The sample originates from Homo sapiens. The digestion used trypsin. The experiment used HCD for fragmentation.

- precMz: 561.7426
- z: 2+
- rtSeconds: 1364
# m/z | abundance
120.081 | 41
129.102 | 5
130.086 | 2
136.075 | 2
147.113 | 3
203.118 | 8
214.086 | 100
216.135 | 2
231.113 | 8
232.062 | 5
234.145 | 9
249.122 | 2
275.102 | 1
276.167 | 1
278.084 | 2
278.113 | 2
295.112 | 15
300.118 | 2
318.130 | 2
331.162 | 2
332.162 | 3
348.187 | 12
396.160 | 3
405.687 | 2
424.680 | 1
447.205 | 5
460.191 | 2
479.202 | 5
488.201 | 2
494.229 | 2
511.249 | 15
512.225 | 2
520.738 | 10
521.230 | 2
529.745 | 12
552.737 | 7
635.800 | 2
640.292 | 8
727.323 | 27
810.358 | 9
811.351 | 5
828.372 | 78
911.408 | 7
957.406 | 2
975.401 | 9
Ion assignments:
147.11  y1
234.15  y2
348.19  y3
511.25  y4
640.29  y5
727.32  y6
828.37  y7
975.40  y8
488.20  y8++
295.11  b2
396.16  b3
129.10  y1-H2O
130.09  y1-NH3
216.14  y2-H2O
331.16  y3-NH3
494.23  y4-NH3
810.36  y7-H2O
811.35  y7-NH3
405.69  y7-H2O++
911.41  y8-CH4SO
957.41  y8-H2O
479.20  y8-H2O++
231.11  b2-CH4SO
332.16  b3-CH4SO
529.75  p-CH4SO++
552.74  p-H2O++
278.11  internal YN
300.12  internal TSE-H2O
318.13  internal TSE
120.08  immonium F
136.08  immonium Y
Peptide candidates:
1) FM[Oxidation]TSEYNSK (confidence 0.99)
Molecular formula: C48H71N11O18S; Calculated monoisotopic mass: 1121.4699 Da; From protein: Stabilizer of axonemal microtubules 4 (SAXO4, Q7Z5V6); Residues: 174-182; Taxon: Homo sapiens